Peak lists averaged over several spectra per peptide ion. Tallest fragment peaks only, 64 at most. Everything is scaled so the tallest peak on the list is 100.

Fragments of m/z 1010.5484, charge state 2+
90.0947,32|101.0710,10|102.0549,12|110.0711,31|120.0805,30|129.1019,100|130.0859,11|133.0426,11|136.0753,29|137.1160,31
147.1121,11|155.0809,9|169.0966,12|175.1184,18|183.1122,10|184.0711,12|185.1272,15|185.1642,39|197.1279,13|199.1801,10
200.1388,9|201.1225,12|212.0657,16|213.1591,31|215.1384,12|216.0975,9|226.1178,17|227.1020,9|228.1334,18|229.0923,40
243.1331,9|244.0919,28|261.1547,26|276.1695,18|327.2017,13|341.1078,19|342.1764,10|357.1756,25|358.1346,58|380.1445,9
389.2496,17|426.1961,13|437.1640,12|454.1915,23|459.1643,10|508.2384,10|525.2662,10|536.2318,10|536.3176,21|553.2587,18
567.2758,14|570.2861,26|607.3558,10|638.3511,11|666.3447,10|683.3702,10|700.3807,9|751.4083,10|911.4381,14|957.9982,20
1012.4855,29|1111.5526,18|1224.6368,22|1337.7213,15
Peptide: VLNNEIILVTC[Carbamidomethyl]GSAFKNK
Chance of being right: 99%
Elemental formula: C89H150N24O27S; Calculated monoisotopic mass: 2019.0823 Da; Share of listed intensity explained: 51%; Stretches of unproven order: V1-L2, N4-E5, G12-S13
Assignments: y1 at 147.1121; y2 at 261.1547; y3 at 389.2496; y4 at 536.3176; y5 at 607.3558; y7 at 751.4083; y8 at 911.4381; y9 at 1012.4855; y10 at 1111.5526; y11 at 1224.6368; y12 at 1337.7213; b2 at 213.1591; b3 at 327.2017; b5 at 570.2861; b6 at 683.3702; y1-H2O at 129.1019; y1-NH3 at 130.0859; b5-NH3 at 553.2587; b6-NH3 at 666.3447; a2 at 185.1642; internal-GSA at 216.0975; internal-LNN at 342.1764; internal-NEI at 357.1756; internal-NNE at 358.1346; Imm-E at 102.0549; Imm-F at 120.0805; Imm-C(cam) at 133.0426

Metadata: Sample: Escherichia coli. Tandem mass spectra were obtained by HCD.